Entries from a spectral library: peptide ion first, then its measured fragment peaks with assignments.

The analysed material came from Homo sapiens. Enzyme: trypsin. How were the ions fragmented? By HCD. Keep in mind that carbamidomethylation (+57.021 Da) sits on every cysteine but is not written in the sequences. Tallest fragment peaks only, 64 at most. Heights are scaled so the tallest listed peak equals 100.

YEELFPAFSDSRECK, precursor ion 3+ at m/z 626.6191
1) [102.06, 6.6] "Imm-E"
2) [119.05, 4.2]
3) [120.08, 35.2] "Imm-F"
4) [129.10, 6.6] "y1-H2O"
5) [130.09, 4.1] "y1-NH3"
6) [136.08, 100.0] "Imm-Y"
7) [141.10, 9.6] "internal PA-CO"
8) [147.04, 2.8]
9) [147.11, 7.9] "y1"
10) [159.08, 2.9]
11) [169.10, 15.4] "internal PA"
12) [173.13, 5.6]
13) [187.07, 6.2]
14) [201.12, 6.2]
15) [202.09, 10.7]
16) [215.14, 15.0] "internal EL-CO"
17) [217.13, 4.3] "internal FP-CO"
18) [225.12, 3.8] "internal EL-H2O"
19) [229.12, 3.0]
20) [233.17, 5.0]
21) [243.13, 33.1] "internal EL"
22) [245.13, 4.6] "internal FP"
23) [247.11, 3.1]
24) [259.09, 10.1] "internal EE"
25) [265.12, 67.7] "a2"
26) [293.11, 43.7] "b2"
27) [300.16, 8.5]
28) [307.14, 7.3] "y2"
29) [316.17, 8.0] "internal FPA"
30) [331.20, 24.5]
31) [340.16, 4.3] "y5^2"
32) [354.17, 5.7] "internal EEL-H2O"
33) [358.16, 3.0]
34) [360.16, 5.8]
35) [372.18, 8.0] "internal EEL"
36) [422.16, 18.2] "b3"
37) [429.20, 7.8]
38) [446.23, 3.3]
39) [514.73, 9.1] "y8^2"
40) [518.22, 3.8] "internal PAFSD"
41) [535.24, 4.0] "b4"
42) [550.25, 7.2] "y9^2"
43) [589.77, 5.2] "y10-H2O^2"
44) [598.77, 96.5] "y10^2"
45) [672.31, 33.5] "y11^2"
46) [679.32, 12.4] "y5"
47) [690.35, 22.6]
48) [691.35, 31.7]
49) [728.85, 4.1] "y12^2"
50) [729.35, 4.1] "y12^2 isotope"
51) [784.36, 5.3] "y13-H2O^2"
52) [793.37, 10.8] "y13^2"
53) [794.35, 6.3] "y6"
54) [821.39, 6.4]
55) [822.39, 13.9]
56) [837.92, 3.9]
57) [857.89, 3.0] "y14^2"
58) [881.38, 15.1] "y7"
59) [950.43, 3.1]
60) [951.43, 10.2]
61) [1028.45, 15.4] "y8"
62) [1068.44, 2.9]
63) [1099.48, 9.0] "y9"
64) [1196.54, 27.0] "y10"
Chance of being right: 99%

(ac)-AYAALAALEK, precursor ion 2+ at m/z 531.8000
1) [74.06, 4.2]
2) [84.04, 13.6] "Imm-E-H2O"
3) [84.08, 12.4] "Imm-K-NH3"
4) [86.06, 22.9] "a1"
5) [86.10, 100.0] "Imm-L/I"
6) [87.06, 2.9]
7) [88.04, 3.7]
8) [89.06, 3.9]
9) [98.19, 6.8]
10) [101.07, 8.1]
11) [102.06, 16.8] "Imm-E"
12) [104.05, 3.3]
13) [110.07, 21.9]
14) [120.08, 56.1]
15) [129.10, 27.2] "y1-H2O"
16) [130.07, 4.6]
17) [130.09, 10.5] "y1-NH3"
18) [133.09, 16.8]
19) [136.08, 55.1] "Imm-Y"
20) [143.08, 3.6] "internal AA"
21) [143.12, 2.9]
22) [147.11, 20.2] "y1"
23) [155.08, 3.5]
24) [159.09, 3.7]
25) [173.13, 3.8]
26) [175.12, 14.1]
27) [185.13, 4.4] "internal AL"
28) [191.08, 13.9]
29) [199.18, 4.7]
30) [200.10, 3.1]
31) [201.12, 8.5]
32) [203.12, 10.7]
33) [204.13, 3.1]
34) [207.11, 9.1] "internal YA-CO"
35) [215.14, 5.0] "internal LE-CO"
36) [217.08, 4.3]
37) [219.08, 10.9]
38) [227.18, 3.8]
39) [229.15, 3.5]
40) [231.11, 13.3]
41) [233.16, 3.2]
42) [235.11, 3.8] "internal YA"
43) [243.13, 4.1] "internal LE"
44) [249.12, 58.6] "a2"
45) [256.16, 9.1] "internal AAL"
46) [258.14, 4.5] "y2-H2O"
47) [259.11, 8.3] "b2-H2O"
48) [276.15, 4.8] "y2"
49) [277.12, 19.8] "b2"
50) [304.17, 3.6]
51) [313.15, 11.0]
52) [314.17, 3.0]
53) [327.20, 7.3] "internal AALA"
54) [348.15, 18.8] "b3"
55) [389.24, 10.6] "y3"
56) [390.26, 3.2]
57) [397.15, 2.9]
58) [398.24, 9.1]
59) [455.19, 2.9]
60) [460.27, 3.7] "y4"
61) [517.30, 3.9]
62) [644.40, 9.8] "y6"
63) [715.43, 22.9] "y7"
64) [786.47, 32.5] "y8"
Chance of being right: 90%

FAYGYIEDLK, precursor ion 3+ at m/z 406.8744
1) [102.06, 7.4] "Imm-E"
2) [103.05, 1.9]
3) [119.05, 6.2]
4) [120.08, 53.0] "Imm-F"
5) [129.10, 30.7] "y1-H2O"
6) [130.09, 21.5] "y1-NH3"
7) [136.08, 100.0] "Imm-Y"
8) [147.11, 47.4] "y1"
9) [162.09, 3.0]
10) [181.06, 2.1]
11) [191.12, 12.0] "a2"
12) [193.10, 5.4] "internal YG-CO"
13) [199.07, 2.1]
14) [201.12, 5.5]
15) [205.10, 2.0]
16) [207.11, 6.4] "internal AY-CO"
17) [215.14, 3.5] "internal IE-CO"
18) [219.11, 13.7] "b2"
19) [221.09, 10.5] "internal YG"
20) [227.07, 7.1] "internal ED-H2O"
21) [231.11, 2.1]
22) [235.11, 5.9] "internal AY"
23) [238.12, 5.9]
24) [242.19, 7.2] "y2-H2O"
25) [243.13, 3.7] "internal IE"
26) [243.17, 2.0] "y2-NH3"
27) [245.08, 13.5] "internal ED"
28) [247.11, 4.3]
29) [260.20, 63.8] "y2"
30) [276.13, 4.5]
31) [283.14, 2.5]
32) [287.64, 3.1]
33) [292.13, 10.8] "internal AYG"
34) [305.92, 2.1]
35) [309.16, 12.7]
36) [311.14, 3.7]
37) [322.91, 6.3]
38) [323.14, 3.4]
39) [337.16, 22.2]
40) [339.13, 3.9]
41) [356.16, 2.2]
42) [358.16, 11.9] "internal IED"
43) [364.17, 1.8] "b3-H2O"
44) [368.16, 19.3]
45) [375.22, 14.7] "y3"
46) [382.18, 5.2] "b3"
47) [384.16, 7.0] "internal YGY"
48) [394.18, 4.6]
49) [410.17, 4.5]
50) [411.21, 7.0] "a4"
51) [427.20, 6.9]
52) [439.20, 21.6] "b4"
53) [455.19, 3.7] "internal AYGY"
54) [486.20, 2.1]
55) [486.26, 23.9] "y4-H2O"
56) [500.22, 6.2]
57) [503.23, 1.9]
58) [504.27, 44.4] "y4"
59) [529.24, 2.6]
60) [557.24, 8.6]
61) [574.27, 11.6] "a5"
62) [602.26, 3.4] "b5"
63) [617.35, 13.7] "y5"
64) [837.43, 2.6] "y7"
Chance of being right: 99%

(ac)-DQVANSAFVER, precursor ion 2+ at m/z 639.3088
1) [101.07, 14.0] "Imm-Q"
2) [102.05, 11.7] "Imm-E"
3) [110.07, 10.1]
4) [120.08, 10.7] "Imm-F"
5) [129.07, 4.9]
6) [129.10, 17.2]
7) [130.05, 9.6] "a1"
8) [130.09, 5.4]
9) [131.08, 4.7] "internal SA-CO"
10) [136.08, 25.3]
11) [147.11, 15.8]
12) [157.06, 14.8]
13) [157.13, 3.9]
14) [159.08, 3.3] "internal SA"
15) [171.11, 3.4] "internal VA"
16) [173.13, 3.6]
17) [175.07, 20.4]
18) [175.12, 26.3] "y1"
19) [179.05, 11.3]
20) [183.11, 3.6]
21) [185.13, 10.3]
22) [187.14, 3.8]
23) [197.13, 3.5]
24) [199.18, 4.3]
25) [200.14, 3.3] "internal QV-CO"
26) [215.14, 10.1]
27) [223.07, 4.4]
28) [227.07, 5.0]
29) [228.13, 5.4] "internal QV"
30) [240.10, 4.6]
31) [241.08, 4.7]
32) [242.15, 3.6]
33) [243.13, 9.4]
34) [244.09, 4.4]
35) [248.11, 4.4]
36) [250.08, 4.3]
37) [258.11, 14.8] "a2"
38) [258.14, 3.5]
39) [259.09, 3.2]
40) [268.09, 32.3] "b2-H2O"
41) [286.10, 96.8] "b2"
42) [292.13, 3.4]
43) [304.16, 3.4] "y2"
44) [314.17, 4.5]
45) [326.12, 4.2]
46) [340.15, 4.0]
47) [357.17, 4.9] "a3"
48) [367.16, 3.5] "b3-H2O"
49) [385.17, 14.7] "b3"
50) [403.23, 5.7] "y3"
51) [456.21, 3.6] "b4"
52) [483.23, 4.7]
53) [550.30, 5.0] "y4"
54) [621.33, 14.7] "y5"
55) [708.37, 18.0] "y6"
56) [709.36, 3.6]
57) [805.38, 4.0] "y7-NH3"
58) [822.41, 40.3] "y7"
59) [823.40, 13.4]
60) [876.42, 11.8] "y8-NH3"
61) [893.45, 100.0] "y8"
62) [902.45, 4.7]
63) [975.49, 4.7] "y9-NH3"
64) [992.51, 30.5] "y9"
Chance of being right: 99%

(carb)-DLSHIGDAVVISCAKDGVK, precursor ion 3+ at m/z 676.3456
1) [143.12, 6.4]
2) [147.11, 55.7] "y1"
3) [158.09, 20.4]
4) [175.12, 26.3]
5) [185.16, 18.4]
6) [186.09, 13.7]
7) [198.09, 6.6]
8) [201.12, 16.1] "internal LS"
9) [225.10, 8.4] "internal SH"
10) [226.12, 9.4]
11) [235.14, 21.5]
12) [244.13, 7.1] "a2"
13) [251.15, 6.3] "internal HI"
14) [263.14, 6.2]
15) [272.12, 17.6] "b2"
16) [272.17, 94.4]
17) [278.15, 9.3]
18) [289.10, 5.5]
19) [303.20, 19.0] "y3"
20) [319.11, 7.8] "internal SCA"
21) [338.18, 6.2] "internal LSH"
22) [375.17, 6.9]
23) [400.22, 6.3] "y4-H2O"
24) [418.23, 9.8] "y4"
25) [432.72, 8.4] "y8^2"
26) [433.21, 5.6]
27) [468.22, 6.0] "a4"
28) [478.20, 7.9] "b4-H2O"
29) [489.26, 7.2] "y9^2"
30) [496.21, 37.2] "b4"
31) [539.27, 5.8]
32) [546.32, 17.6] "y5"
33) [562.23, 16.3]
34) [592.27, 21.8]
35) [593.30, 7.8]
36) [609.30, 38.1] "b5"
37) [614.35, 6.6]
38) [617.36, 23.9] "y6"
39) [631.28, 8.3]
40) [641.25, 5.9]
41) [650.41, 5.9]
42) [678.35, 17.0]
43) [691.34, 5.7]
44) [692.34, 8.0]
45) [718.32, 15.6]
46) [777.39, 22.4] "y7"
47) [778.38, 24.3]
48) [781.35, 49.3] "b7"
49) [809.38, 9.7]
50) [820.34, 5.7]
51) [831.40, 5.8]
52) [852.38, 100.0] "b8"
53) [864.42, 84.6] "y8"
54) [889.46, 6.8]
55) [891.44, 7.9] "b17^2"
56) [908.44, 9.2]
57) [909.46, 6.1]
58) [923.45, 7.8]
59) [951.45, 80.1] "b9"
60) [977.51, 60.4] "y9"
61) [1007.52, 8.8]
62) [1050.53, 30.0] "b10"
63) [1076.58, 21.6] "y10"
64) [1082.48, 7.5]
Chance of being right: 99%